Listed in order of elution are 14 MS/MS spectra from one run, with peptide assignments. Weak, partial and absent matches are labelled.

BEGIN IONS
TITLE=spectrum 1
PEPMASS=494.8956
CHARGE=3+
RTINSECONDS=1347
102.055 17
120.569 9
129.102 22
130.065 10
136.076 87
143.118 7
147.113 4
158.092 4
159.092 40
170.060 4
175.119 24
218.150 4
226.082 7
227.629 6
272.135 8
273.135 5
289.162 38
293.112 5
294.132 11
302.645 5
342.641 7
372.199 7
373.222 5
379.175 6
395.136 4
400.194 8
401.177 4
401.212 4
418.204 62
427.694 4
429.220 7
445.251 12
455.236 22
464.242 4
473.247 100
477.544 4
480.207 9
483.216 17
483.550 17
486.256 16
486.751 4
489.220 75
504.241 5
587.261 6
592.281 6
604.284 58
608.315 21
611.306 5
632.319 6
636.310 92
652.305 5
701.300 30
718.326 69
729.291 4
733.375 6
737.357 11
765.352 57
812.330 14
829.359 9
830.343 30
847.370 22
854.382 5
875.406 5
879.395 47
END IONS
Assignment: (cam)-RASTYENWENR (70%)
Precursor neutral mass: 1481.665 Da
Fragment matches: 102.055: imm. E, 136.076: imm. Y, 158.092: y1-NH3, 159.092: imm. W, 175.119: y1, 272.135: y2-NH3, 289.162: y2, 293.112: int(YE), 294.132: y4-NH3^2, 302.645: y4^2, 372.199: b3, 400.194: y3-H2O, 401.177: y3-NH3, 418.204: y3, 445.251: a4, 455.236: b4-H2O, 473.247: b4, 489.220: prec-NH3^3, 587.261: y4-NH3, 604.284: y4, 608.315: a5, 636.310: b5, 701.300: y5-NH3, 718.326: y5, 737.357: a6, 765.352: b6, 829.359: y6-H2O, 830.343: y6-NH3, 847.370: y6, 879.395: b7

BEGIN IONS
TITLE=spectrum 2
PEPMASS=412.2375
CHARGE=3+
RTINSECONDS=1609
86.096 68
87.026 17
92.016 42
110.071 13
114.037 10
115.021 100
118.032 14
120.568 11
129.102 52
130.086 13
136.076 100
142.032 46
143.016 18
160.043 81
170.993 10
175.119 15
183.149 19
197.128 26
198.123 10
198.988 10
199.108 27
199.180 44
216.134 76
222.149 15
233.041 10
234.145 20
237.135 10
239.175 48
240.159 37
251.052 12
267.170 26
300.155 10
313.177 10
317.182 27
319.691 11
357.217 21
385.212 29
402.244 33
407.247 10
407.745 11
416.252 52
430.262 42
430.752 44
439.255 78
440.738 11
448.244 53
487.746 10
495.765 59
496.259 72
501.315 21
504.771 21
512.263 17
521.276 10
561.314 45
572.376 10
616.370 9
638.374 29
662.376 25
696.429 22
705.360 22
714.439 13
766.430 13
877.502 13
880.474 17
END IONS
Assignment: LLQNQHVNVR(me) (35%)
Precursor neutral mass: 1233.691 Da
Fragment matches: 86.096: imm. L/I, 110.071: imm. H, 199.180: a2, 319.691: y5^2, 402.244: y3, 440.738: y7^2, 496.259: y8-NH3^2, 501.315: y4, 504.771: y8^2, 561.314: y9^2, 638.374: y5, 766.430: y6, 880.474: y7

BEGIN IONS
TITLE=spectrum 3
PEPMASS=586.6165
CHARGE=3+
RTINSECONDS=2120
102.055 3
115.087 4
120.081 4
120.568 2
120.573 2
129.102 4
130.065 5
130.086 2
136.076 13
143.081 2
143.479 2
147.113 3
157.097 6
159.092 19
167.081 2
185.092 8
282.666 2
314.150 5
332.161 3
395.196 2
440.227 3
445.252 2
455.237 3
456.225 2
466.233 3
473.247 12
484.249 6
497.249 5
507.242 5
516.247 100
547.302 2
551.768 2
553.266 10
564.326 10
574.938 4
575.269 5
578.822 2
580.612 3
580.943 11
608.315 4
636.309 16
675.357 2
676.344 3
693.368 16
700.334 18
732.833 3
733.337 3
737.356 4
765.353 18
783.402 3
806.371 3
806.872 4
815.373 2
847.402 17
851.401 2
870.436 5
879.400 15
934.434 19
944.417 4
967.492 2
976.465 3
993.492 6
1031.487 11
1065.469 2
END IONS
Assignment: (cam)-RASTYENWENRFK (65%)
Precursor neutral mass: 1756.828 Da
Fragment matches: 102.055: imm. E, 120.081: imm. F, 129.102: y1-H2O, 130.086: y1-NH3, 136.076: imm. Y, 147.113: y1, 159.092: imm. W, 282.666: y4^2, 440.227: y6^2, 445.252: a4, 455.237: b4-H2O, 456.225: b4-NH3, 473.247: b4, 497.249: y7^2, 547.302: y4-NH3, 564.326: y4, 580.612: prec-H2O^3, 580.943: prec-NH3^3, 608.315: a5, 636.309: b5, 675.357: y5-H2O, 676.344: y5-NH3, 693.368: y5, 732.833: b11^2, 733.337: b11^2 13C, 737.356: a6, 765.353: b6, 806.371: b12^2, 806.872: b12^2 13C, 851.401: a7, 879.400: b7, 976.465: y7-NH3, 993.492: y7, 1065.469: b8

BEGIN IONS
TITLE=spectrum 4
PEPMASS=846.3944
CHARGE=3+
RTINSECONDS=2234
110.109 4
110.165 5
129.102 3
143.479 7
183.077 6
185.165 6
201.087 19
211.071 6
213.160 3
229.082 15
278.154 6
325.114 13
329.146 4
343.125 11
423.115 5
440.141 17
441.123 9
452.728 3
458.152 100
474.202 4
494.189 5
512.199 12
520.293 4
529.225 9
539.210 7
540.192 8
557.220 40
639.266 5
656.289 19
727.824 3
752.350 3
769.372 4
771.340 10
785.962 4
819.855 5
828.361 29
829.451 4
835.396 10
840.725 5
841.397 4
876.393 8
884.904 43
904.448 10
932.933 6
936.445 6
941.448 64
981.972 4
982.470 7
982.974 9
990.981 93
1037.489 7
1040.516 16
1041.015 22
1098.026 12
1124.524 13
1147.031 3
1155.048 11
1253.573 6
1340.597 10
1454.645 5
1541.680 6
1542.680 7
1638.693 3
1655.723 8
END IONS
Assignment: (+26)-DSNDVVILNSNSESTTGEENKMK (30%)
Precursor neutral mass: 2536.161 Da
Fragment matches: 129.102: y1-H2O, 185.165: int(VI-CO), 201.087: a2, 211.071: b2-H2O, 213.160: int(VI), 229.082: b2, 278.154: y2, 325.114: b3-H2O, 329.146: int(NDV), 343.125: b3, 440.141: b4-H2O, 441.123: b4-NH3, 458.152: b4, 520.293: y4, 529.225: a5, 539.210: b5-H2O, 540.192: b5-NH3, 557.220: b5, 639.266: b6-NH3, 656.289: b6, 727.824: y13^2, 752.350: b7-NH3, 769.372: b7, 771.340: y14^2, 819.855: y15-NH3^2, 828.361: y15^2, 835.396: y7, 840.725: prec-NH3^3, 876.393: y16-NH3^2, 884.904: y16^2, 932.933: y17-NH3^2, 936.445: y8, 941.448: y17^2, 981.972: y18-H2O^2, 982.470: y18-NH3^2, 982.974: y18-NH3^2 13C, 990.981: y18^2, 1037.489: y9, 1040.516: y19^2, 1041.015: y19^2 13C, 1098.026: y20^2, 1124.524: y10, 1155.048: y21^2, 1253.573: y11, 1340.597: y12, 1454.645: y13, 1541.680: y14, 1542.680: y14 13C, 1638.693: y15-NH3, 1655.723: y15

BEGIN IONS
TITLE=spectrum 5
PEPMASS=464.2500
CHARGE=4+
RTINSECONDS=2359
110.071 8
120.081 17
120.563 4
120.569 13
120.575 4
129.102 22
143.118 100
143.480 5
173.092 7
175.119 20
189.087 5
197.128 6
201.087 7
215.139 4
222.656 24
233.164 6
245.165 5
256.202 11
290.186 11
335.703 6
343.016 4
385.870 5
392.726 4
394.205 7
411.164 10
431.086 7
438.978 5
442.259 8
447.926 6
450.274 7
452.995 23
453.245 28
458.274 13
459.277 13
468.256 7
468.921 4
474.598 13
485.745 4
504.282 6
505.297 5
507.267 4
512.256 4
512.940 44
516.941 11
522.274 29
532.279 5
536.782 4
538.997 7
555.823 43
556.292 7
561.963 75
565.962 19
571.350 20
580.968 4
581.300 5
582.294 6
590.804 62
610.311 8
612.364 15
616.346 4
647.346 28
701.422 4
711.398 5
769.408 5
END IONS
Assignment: (cam)-LFDKIHC(cam)VNPEIRR (40%); else LFD(cam)KIHC(cam)VNPEIRR (15%); else LFDK(cam)IHC(cam)VNPEIRR (15%)
The peaks do not settle the modification site.
Precursor neutral mass: 1852.971 Da
Fragment matches for the first candidate: 110.071: imm. H, 120.081: imm. F, 143.118: a1, 175.119: y1, 222.656: y3^2, 290.186: a2, 335.703: y5^2, 392.726: y6^2, 394.205: y9^3, 442.259: y7^2, 474.598: y11^3, 504.282: int(FDKI), 512.940: y12^3, 522.274: y8^2, 561.963: y13^3, 582.294: y9-NH3^2, 590.804: y9^2, 647.346: y10^2, 711.398: y11^2

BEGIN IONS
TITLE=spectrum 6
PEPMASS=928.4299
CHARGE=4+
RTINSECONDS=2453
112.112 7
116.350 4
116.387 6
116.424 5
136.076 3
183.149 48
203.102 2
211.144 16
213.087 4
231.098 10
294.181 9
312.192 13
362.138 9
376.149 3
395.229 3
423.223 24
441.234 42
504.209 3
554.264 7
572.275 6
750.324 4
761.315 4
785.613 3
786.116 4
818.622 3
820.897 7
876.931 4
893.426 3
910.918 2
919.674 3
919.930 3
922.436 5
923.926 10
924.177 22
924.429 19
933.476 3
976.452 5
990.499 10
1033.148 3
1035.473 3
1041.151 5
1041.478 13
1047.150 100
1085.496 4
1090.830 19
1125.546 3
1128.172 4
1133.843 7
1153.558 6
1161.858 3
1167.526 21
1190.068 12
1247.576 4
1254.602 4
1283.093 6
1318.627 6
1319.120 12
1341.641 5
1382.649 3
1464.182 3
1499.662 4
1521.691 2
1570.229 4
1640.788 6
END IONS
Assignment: (+26)-ALTEMPDYQAADERPNNQPTTSTYGTANTENRK (90%)
Explained intensity: 83%
Precursor neutral mass: 3709.690 Da
Fragment matches: 136.076: imm. Y, 183.149: a2, 203.102: int(TT), 211.144: b2, 213.087: int(PD), 231.098: int(TE), 294.181: b3-H2O, 312.192: b3, 362.138: int(TEM), 376.149: int(PDY), 423.223: b4-H2O, 441.234: b4, 504.209: int(PDYQ), 554.264: b5-H2O, 572.275: b5, 820.897: y15^2, 923.926: prec-H2O^4, 924.177: prec-NH3^4, 924.429: prec-NH3^4 13C, 933.476: y8, 976.452: y26^3, 990.499: y9, 1047.150: y28^3, 1090.830: y29^3, 1125.546: y20^2, 1133.843: y30^3, 1153.558: y10, 1167.526: y31^3, 1190.068: y21^2, 1247.576: y22^2, 1254.602: y11, 1283.093: y23^2, 1318.627: y24^2, 1319.120: y24^2 13C, 1341.641: y12, 1382.649: y25^2, 1464.182: y26^2, 1521.691: y27^2, 1570.229: y28^2, 1640.788: y15

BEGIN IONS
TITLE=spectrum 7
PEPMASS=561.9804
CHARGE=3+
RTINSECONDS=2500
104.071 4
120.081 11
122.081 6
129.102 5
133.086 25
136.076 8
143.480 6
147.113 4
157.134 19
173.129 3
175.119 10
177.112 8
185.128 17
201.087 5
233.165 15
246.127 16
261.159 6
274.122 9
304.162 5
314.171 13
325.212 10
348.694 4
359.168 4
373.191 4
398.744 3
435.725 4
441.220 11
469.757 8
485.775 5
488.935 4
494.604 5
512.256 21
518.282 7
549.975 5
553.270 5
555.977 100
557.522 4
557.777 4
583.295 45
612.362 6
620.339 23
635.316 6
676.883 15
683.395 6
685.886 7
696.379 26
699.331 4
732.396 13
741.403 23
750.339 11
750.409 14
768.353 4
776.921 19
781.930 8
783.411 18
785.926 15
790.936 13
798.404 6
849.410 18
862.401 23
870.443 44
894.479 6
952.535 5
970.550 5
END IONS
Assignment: TRIAELKSSIAAHER via the M+2 peak (90%)
Explained intensity: 26%
Precursor neutral mass: 1682.919 Da (M+2 peak)
Fragment matches: 175.119: y1, 304.162: y2, 314.171: int(IAE), 348.694: y6^2, 435.725: y8^2, 441.220: y3, 512.256: y4, 583.295: y5, 612.362: b12-H2O^2, 696.379: y6, 783.411: y7, 870.443: y8

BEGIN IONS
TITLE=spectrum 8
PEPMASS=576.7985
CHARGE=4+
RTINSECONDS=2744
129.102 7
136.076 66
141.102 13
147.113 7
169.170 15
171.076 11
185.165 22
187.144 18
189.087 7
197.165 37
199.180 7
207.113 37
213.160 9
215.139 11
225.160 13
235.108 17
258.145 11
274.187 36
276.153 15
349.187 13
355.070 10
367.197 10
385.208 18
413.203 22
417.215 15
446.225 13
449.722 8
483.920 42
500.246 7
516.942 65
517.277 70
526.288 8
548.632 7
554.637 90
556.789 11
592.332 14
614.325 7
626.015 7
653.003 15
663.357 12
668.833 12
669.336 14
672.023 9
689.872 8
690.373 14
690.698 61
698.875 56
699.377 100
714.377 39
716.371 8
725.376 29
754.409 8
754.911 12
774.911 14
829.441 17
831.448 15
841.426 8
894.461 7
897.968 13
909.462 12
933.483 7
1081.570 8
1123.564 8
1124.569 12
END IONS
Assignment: YALNYQRPPLH(cam)IDKFDEK (30%)
Precursor neutral mass: 2303.165 Da
Fragment matches: 129.102: y1-H2O, 136.076: imm. Y, 147.113: y1, 207.113: a2, 235.108: b2, 258.145: y2-H2O, 276.153: y2, 446.225: b7-H2O^2, 653.003: y15^3, 690.698: y16^3, 714.377: y17^3, 831.448: y13-H2O^2, 894.461: y7, 909.462: b7

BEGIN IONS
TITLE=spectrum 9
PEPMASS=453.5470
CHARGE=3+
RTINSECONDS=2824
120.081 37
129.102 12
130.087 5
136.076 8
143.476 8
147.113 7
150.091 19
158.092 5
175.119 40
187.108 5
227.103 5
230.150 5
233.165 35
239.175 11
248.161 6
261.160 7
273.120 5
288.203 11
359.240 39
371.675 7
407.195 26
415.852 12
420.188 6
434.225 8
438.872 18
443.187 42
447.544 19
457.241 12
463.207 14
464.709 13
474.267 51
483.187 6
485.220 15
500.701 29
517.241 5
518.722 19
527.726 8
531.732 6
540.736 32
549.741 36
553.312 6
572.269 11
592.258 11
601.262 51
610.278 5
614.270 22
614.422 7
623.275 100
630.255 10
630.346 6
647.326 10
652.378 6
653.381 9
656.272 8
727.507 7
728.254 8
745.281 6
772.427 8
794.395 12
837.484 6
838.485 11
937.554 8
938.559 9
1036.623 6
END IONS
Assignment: LFEITGADDAIR and a calcium ion in place of two protons (+37.947 Da), position not fixed by the fragments (90%)
Precursor neutral mass: 1357.619 Da
Fragment matches: 120.081: imm. F, 158.092: y1-NH3, 175.119: y1, 233.165: a2, 261.160: b2, 288.203: y2, 359.240: y3, 415.852: y11^3, 447.544: prec-H2O^3, 457.241: y4-NH3, 474.267: y4, 485.220: y9^2, 540.736: y10-H2O^2, 549.741: y10^2, 614.270: y11-H2O^2, 623.275: y11^2

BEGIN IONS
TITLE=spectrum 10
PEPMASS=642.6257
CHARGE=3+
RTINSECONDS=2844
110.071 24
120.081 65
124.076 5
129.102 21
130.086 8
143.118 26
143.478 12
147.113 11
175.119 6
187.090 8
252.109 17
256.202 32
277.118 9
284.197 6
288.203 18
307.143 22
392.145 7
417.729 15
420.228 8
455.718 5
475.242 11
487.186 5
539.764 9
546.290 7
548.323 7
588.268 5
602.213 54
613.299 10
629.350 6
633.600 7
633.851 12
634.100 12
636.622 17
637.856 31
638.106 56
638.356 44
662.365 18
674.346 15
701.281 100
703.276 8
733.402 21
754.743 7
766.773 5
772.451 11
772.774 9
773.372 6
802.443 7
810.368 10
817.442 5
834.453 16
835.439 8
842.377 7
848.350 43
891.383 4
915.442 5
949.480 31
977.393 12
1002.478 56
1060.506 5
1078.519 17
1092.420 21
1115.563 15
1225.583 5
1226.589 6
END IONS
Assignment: M(ox)LED(-h2o)DVFEDTANKIC(cam)K (40%); else M(ox)LE(-h2o)DDVFEDTANKIC(cam)K (30%); else M(ox)LEDD(-h2o)VFEDTANKIC(cam)K (15%)
The peaks do not settle the modification site.
Precursor neutral mass: 1924.855 Da
Fragment matches for the first candidate: 120.081: imm. F, 129.102: y1-H2O, 130.086: y1-NH3, 147.113: y1, 277.118: int(FE), 307.143: y2, 392.145: int(FED), 417.729: y7^2, 420.228: y3, 475.242: y8^2, 487.186: b4, 539.764: y9^2, 548.323: y4, 602.213: b5, 613.299: y10^2, 636.622: prec-H2O^3, 662.365: y5, 701.281: b6, 733.402: y6, 810.368: b14^2, 834.453: y7, 848.350: b7, 949.480: y8, 977.393: b8, 1060.506: y9-H2O, 1078.519: y9, 1092.420: b9, 1225.583: y10, 1226.589: y10 13C

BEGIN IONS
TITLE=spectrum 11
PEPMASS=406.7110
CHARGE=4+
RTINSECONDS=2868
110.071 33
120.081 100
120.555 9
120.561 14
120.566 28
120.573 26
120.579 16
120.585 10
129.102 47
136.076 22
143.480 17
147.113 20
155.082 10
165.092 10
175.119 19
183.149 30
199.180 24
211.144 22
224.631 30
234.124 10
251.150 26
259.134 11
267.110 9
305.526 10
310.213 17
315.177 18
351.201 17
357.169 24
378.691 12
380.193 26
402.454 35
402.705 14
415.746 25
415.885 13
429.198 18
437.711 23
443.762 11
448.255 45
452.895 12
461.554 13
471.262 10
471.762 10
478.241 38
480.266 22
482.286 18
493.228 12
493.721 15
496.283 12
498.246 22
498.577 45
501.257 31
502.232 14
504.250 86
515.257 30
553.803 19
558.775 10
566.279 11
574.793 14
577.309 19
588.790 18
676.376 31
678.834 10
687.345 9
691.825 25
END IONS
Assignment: LHELKEAGLFPGFK with a calcium ion in place of two protons (+37.947 Da); the site is not settled (90%)
Precursor neutral mass: 1622.815 Da
Fragment matches: 110.071: imm. H, 120.081: imm. F, 129.102: y1-H2O, 147.113: y1, 224.631: y4^2, 251.150: b2, 351.201: y3, 380.193: b3, 402.454: prec-NH3^4, 402.705: prec-NH3^4 13C, 448.255: y4, 493.228: y9-H2O^2, 493.721: y9-NH3^2, 502.232: y9^2, 504.250: y13^3, 515.257: b9^2, 566.279: y10^2, 588.790: b10^2, 678.834: y12-NH3^2, 687.345: y12^2

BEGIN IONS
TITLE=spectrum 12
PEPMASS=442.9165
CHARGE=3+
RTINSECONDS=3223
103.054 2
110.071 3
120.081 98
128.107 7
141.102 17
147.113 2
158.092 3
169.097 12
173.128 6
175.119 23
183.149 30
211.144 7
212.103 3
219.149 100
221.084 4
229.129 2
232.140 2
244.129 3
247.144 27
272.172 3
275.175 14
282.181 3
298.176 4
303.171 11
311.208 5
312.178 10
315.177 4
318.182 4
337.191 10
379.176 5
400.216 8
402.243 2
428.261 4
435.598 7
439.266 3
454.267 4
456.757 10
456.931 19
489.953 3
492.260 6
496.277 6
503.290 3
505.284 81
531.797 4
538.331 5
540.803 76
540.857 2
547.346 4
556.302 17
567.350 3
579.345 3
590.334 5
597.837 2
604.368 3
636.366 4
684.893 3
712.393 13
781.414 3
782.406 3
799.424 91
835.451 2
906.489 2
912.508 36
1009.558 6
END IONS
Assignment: FVAPISK(fo)LMHR (90%)
Explained intensity: 83%
Precursor neutral mass: 1325.728 Da
Fragment matches: 110.071: imm. H, 120.081: imm. F, 141.102: int(AP-CO), 158.092: y1-NH3, 169.097: int(AP), 175.119: y1, 183.149: int(PI-CO), 211.144: int(PI), 219.149: a2, 244.129: int(SK(fo)), 247.144: b2, 282.181: int(API), 298.176: int(PIS), 312.178: y2, 318.182: b3, 337.191: y8^3, 400.216: y6^2, 454.267: int(PISK(fo)), 456.757: y7^2, 496.277: y8-H2O^2, 505.284: y8^2, 531.797: y9-H2O^2, 540.803: y9^2, 556.302: y4, 567.350: int(PISK(fo)L), 590.334: y10^2, 712.393: y5, 781.414: y6-H2O, 799.424: y6, 912.508: y7, 1009.558: y8

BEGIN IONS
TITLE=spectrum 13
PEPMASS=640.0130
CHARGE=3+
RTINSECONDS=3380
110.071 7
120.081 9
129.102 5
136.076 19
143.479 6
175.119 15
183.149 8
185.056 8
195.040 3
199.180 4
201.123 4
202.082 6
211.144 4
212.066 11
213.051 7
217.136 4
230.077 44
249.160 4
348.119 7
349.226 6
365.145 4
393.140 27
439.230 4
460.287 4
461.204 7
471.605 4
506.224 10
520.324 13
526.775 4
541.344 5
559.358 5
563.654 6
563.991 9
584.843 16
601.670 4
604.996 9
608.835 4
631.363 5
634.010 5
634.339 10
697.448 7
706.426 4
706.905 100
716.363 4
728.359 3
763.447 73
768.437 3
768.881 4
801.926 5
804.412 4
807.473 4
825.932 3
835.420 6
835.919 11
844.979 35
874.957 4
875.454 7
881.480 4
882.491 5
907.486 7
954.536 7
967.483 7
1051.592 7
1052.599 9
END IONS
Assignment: DNYLMLEVKDRPVIGR (99%)
Explained intensity: 65%
Precursor neutral mass: 1917.017 Da
Fragment matches: 136.076: imm. Y, 175.119: y1, 202.082: a2, 212.066: b2-H2O, 213.051: b2-NH3, 230.077: b2, 349.226: y6^2, 365.145: a3, 393.140: b3, 506.224: b4, 520.324: y9^2, 541.344: y5, 563.654: y14^3, 563.991: y14^3 13C, 584.843: y10^2, 601.670: y15^3, 634.010: prec-H2O^3, 634.339: prec-NH3^3, 697.448: y6, 706.905: y12^2, 763.447: y13^2, 844.979: y14^2

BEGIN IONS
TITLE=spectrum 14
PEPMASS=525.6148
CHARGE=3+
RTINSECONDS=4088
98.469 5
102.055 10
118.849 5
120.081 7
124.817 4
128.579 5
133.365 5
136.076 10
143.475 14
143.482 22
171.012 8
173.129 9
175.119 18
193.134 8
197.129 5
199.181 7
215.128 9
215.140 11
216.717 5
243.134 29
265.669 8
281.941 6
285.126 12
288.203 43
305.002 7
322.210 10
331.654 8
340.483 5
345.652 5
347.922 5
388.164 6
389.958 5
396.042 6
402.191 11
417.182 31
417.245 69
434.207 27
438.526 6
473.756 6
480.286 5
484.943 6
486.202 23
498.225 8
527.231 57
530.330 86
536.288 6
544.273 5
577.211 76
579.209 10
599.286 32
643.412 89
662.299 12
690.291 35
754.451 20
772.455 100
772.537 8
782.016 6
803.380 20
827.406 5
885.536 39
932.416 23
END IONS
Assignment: (ac)-M(ox)INC(cam)LLELLELR (85%)
Explained intensity: 65%
Precursor neutral mass: 1573.823 Da
Fragment matches: 102.055: imm. E, 175.119: y1, 215.140: int(LE-CO), 243.134: int(LE), 265.669: y4^2, 285.126: b2-H2O, 288.203: y2, 322.210: y5^2, 388.164: int(INC(cam)), 417.182: b3, 417.245: y3, 530.330: y4, 577.211: b4, 643.412: y5, 662.299: a5, 690.291: b5, 754.451: y6-H2O, 772.455: y6, 803.380: b6, 885.536: y7, 932.416: b7

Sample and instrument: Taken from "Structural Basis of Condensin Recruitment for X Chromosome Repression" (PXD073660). The sample was sourced from Caenorhabditis elegans. Conditions of this sample: treatment: BS3 cross-linking; dose: 0.5 mM BS3; extract: in-gel trypsin digest of cross-linked bands. Protease for the digest: trypsin. Analysis was carried out on Orbitrap Ascend.